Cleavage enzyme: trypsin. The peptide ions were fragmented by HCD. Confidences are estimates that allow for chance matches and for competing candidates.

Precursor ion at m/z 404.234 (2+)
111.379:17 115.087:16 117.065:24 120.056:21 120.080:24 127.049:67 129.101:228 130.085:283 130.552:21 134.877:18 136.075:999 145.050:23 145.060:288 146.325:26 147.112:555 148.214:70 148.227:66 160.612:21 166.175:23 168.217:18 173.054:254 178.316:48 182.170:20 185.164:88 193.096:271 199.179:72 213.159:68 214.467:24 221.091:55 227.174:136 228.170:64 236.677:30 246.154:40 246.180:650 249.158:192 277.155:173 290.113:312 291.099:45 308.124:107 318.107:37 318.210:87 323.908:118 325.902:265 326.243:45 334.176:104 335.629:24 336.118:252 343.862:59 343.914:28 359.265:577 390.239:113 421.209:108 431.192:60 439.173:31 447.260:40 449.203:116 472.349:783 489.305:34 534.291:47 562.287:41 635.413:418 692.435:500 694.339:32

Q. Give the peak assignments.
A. 129.10 y1-H2O, 130.09 y1-NH3, 136.08 Y immonium, 145.06 a2, 147.11 y1, 173.05 b2, 185.16 internal IV-CO, 193.10 internal GY-CO, 199.18 internal II-CO, 213.16 internal IV, 221.09 internal GY, 227.17 internal II, 228.17 y2-H2O, 236.68 y4^2+, 246.18 y2, 249.16 internal YI-CO, 277.16 internal YI, 308.12 a3, 318.11 b3-H2O, 318.21 y5^2+, 326.24 internal IIV, 334.18 internal GYI, 336.12 b3, 359.27 y3, 390.24 internal YII, 421.21 a4, 431.19 b4-H2O, 447.26 internal GYII, 449.20 b4, 472.35 y4, 489.31 internal YIIV, 534.29 a5, 562.29 b5, 635.41 y5, 692.44 y6

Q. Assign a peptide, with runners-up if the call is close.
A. DGYIIVK [confident, 99%]

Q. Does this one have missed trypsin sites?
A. None.

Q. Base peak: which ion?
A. Identity of m/z 136.075: Y immonium - the immonium ion of tyrosine.